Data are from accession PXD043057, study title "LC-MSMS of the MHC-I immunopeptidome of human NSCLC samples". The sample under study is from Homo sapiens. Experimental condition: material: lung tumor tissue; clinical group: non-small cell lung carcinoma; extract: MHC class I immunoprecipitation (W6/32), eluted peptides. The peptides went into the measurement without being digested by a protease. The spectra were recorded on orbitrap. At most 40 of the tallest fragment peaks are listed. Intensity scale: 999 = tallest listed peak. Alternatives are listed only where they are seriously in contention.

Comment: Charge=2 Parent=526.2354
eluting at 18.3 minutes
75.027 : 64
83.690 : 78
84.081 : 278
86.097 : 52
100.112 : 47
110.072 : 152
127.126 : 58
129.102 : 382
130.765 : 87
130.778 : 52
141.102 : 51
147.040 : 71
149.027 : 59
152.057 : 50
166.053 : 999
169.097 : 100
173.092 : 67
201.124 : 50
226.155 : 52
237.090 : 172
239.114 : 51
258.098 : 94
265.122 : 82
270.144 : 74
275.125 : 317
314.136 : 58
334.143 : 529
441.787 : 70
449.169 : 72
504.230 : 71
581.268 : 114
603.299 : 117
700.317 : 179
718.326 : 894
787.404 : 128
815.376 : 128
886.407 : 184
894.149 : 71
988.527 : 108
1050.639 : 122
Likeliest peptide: HHTQVDPAM[Oxidation], confident
Modified residues: oxidation on M9
Calculated monoisotopic mass: 1050.4553 Da
Explained intensity: 65%
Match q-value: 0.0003
From protein: WD repeat and SOCS box-containing protein 2 (WSB2, Q9NYS7)
Protein's organism: Homo sapiens
Precursor neutral mass: 1050.456 Da
Residues whose order the peaks leave open: T3-Q4
What each peak is:
110.072  immonium H
141.102  int PA-CO
166.053  y1
169.097  int PA
173.092  y2-CH4SO
237.090  y2
239.114  int HT
270.144  y3-CH4SO
275.125  b2
334.143  y3
449.169  y4
504.230  b4
603.299  b5
700.317  b6-H2O
718.326  b6
815.376  b7
886.407  b8